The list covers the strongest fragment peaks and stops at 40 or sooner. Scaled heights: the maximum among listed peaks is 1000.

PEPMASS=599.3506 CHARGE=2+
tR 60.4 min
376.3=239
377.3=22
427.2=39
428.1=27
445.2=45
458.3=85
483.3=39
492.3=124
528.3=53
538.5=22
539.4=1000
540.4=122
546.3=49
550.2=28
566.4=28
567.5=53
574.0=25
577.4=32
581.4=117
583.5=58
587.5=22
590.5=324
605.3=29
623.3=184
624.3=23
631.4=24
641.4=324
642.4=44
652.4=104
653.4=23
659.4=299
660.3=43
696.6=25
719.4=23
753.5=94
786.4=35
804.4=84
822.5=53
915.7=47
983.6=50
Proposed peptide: TLTETIYK[TMT6plex]
Assignment confidence: 99%
Close rivals: none
Mods: a TMT 6/10/11-plex tag on K8 | Precursor error: +0.9 ppm | Intensity explained: 77% | Source protein: 7SK snRNA methylphosphate capping enzyme (MEPCE, Q7L2J0) | Residues: 628-635 | Organism: Homo sapiens | Measured neutral mass: 1196.687 Da | Residues whose order the peaks leave open: T1-L2, T3-E4
Ion assignments:
539.4 y2
641.4 b6-H2O
590.5 precursor-H2O 2+
659.4 b6
376.3 y1
492.3 y6 2+
540.4 y2 13C
652.4 y3
753.5 y4
804.4 b7-H2O
528.3 b5-H2O
822.5 b7
983.6 y6
546.3 b5
445.2 b4
642.4 b6-H2O 13C
660.3 b6 13C
427.2 b4-H2O
631.4 a6
653.4 y3 13C

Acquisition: The origin of the sample is Homo sapiens. Sample details: strain: SH-SY5Y; material: cell lysate; extract: streptavidin enrichment of probe-labelled proteins. Cleavage enzyme: trypsin. MS instrument: Orbitrap Fusion Lumos | fragmentation: CID. MS2 resolution: low (0.5 m/z tolerance).